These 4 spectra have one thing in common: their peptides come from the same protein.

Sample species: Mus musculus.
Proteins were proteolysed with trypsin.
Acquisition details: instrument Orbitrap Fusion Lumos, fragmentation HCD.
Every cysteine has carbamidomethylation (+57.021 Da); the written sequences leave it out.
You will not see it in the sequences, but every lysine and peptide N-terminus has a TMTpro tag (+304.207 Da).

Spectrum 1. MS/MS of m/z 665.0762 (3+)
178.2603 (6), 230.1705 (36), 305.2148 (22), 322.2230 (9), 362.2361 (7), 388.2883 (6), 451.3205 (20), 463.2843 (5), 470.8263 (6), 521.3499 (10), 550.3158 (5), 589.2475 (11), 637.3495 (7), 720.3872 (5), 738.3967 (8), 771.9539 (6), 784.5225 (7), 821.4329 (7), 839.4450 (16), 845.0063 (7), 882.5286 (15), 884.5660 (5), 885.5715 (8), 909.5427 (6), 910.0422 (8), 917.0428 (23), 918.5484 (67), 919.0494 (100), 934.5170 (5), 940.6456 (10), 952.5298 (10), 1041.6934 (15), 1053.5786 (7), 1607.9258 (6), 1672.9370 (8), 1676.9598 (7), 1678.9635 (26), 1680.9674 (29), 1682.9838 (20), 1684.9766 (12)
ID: GTSSTTITGKK
Conf.: 99%
Interpreted peaks:
451.3205 y1+
940.6456 y3+
470.8263 y3++
1041.6934 y4+
521.3499 y4++
362.2361 b1+
463.2843 b2+
550.3158 b3+
637.3495 b4+
738.3967 b5+
839.4450 b6+
952.5298 b7+
1053.5786 b8+
771.9539 b10++
720.3872 b5-H2O+
821.4329 b6-H2O+
934.5170 b7-H2O+
305.2148 cleaved tag

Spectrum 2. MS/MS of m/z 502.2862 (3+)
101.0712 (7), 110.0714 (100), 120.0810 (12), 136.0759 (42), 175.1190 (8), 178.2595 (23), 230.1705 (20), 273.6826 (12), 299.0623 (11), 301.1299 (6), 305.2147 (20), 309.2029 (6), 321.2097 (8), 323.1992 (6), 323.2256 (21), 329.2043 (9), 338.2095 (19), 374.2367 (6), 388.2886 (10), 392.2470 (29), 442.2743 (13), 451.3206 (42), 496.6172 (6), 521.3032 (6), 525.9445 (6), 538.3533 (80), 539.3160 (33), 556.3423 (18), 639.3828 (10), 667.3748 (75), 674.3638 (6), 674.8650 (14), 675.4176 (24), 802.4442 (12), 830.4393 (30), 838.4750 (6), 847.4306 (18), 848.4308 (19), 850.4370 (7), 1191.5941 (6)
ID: SFQYHSK
Conf.: 99%
Interpreted peaks:
451.3206 y1+
538.3533 y2+
675.4176 y3+
338.2095 y3++
838.4750 y4+
392.2470 b1+
539.3160 b2+
667.3748 b3+
830.4393 b4+
329.2043 y3-H2O++
521.3032 b2-H2O+
639.3828 a3+
802.4442 a4+
301.1299 internal YH
101.0712 immonium Q
110.0714 immonium H
120.0810 immonium F
136.0759 immonium Y
305.2147 cleaved tag

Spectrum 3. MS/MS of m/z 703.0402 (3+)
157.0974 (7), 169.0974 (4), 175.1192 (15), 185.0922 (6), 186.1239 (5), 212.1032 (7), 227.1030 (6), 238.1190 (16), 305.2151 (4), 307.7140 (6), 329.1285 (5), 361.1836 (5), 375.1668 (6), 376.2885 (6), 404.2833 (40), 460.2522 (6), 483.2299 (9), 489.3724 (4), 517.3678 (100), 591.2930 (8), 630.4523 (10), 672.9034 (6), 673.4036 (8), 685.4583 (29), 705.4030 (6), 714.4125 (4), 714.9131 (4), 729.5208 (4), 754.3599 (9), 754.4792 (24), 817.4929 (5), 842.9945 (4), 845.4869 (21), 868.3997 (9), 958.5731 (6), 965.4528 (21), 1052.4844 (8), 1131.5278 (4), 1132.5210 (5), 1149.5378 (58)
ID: VIPACLPSPNYMVADR
Conf.: 99%
Interpreted peaks:
175.1192 y1+
361.1836 y3+
460.2522 y4+
591.2930 y5+
754.3599 y6+
868.3997 y7+
965.4528 y8+
483.2299 y8++
1052.4844 y9+
1149.5378 y10+
404.2833 b1+
517.3678 b2+
685.4583 b4+
845.4869 b5+
958.5731 b6+
1131.5278 y10-H2O+
1132.5210 y10-NH3+
376.2885 a1+
489.3724 a2+
817.4929 a5+
157.0974 internal PS-CO
169.0974 internal PA
185.0922 internal PS
212.1032 internal PN
329.1285 internal PAC
375.1668 internal PNY
305.2151 cleaved tag

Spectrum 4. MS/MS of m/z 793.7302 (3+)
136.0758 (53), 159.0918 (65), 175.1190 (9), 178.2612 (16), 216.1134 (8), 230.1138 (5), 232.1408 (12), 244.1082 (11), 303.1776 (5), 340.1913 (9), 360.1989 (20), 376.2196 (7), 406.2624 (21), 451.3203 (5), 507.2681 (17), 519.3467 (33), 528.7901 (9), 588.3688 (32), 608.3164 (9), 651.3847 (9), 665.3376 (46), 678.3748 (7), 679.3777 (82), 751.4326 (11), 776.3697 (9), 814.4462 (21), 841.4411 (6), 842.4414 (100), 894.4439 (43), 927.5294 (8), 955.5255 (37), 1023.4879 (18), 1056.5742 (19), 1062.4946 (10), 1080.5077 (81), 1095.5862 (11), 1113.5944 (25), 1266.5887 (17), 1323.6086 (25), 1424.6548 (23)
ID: TICYITGWGETQGTFGAGR
Conf.: 99%
Interpreted peaks:
175.1190 y1+
232.1408 y2+
303.1776 y3+
360.1989 y4+
507.2681 y5+
608.3164 y6+
665.3376 y7+
894.4439 y9+
1023.4879 y10+
1080.5077 y11+
1266.5887 y12+
1323.6086 y13+
1424.6548 y14+
406.2624 b1+
519.3467 b2+
679.3777 b3+
842.4414 b4+
955.5255 b5+
1056.5742 b6+
1113.5944 b7+
776.3697 y8-NH3+
1062.4946 y11-H2O+
1095.5862 b7-H2O+
651.3847 a3+
814.4462 a4+
927.5294 a5+
216.1134 internal GW-CO
230.1138 internal TQ
244.1082 internal GW
136.0758 immonium Y
159.0918 immonium W

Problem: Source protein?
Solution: Plasminogen (Plg, P20918).

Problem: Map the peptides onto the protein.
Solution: SFQYHSK (63-69), GTSSTTITGKK (387-397), VIPACLPSPNYMVADR (683-698), TICYITGWGETQGTFGAGR (699-717).

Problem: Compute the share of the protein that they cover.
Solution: 7% (53 of 812 residues).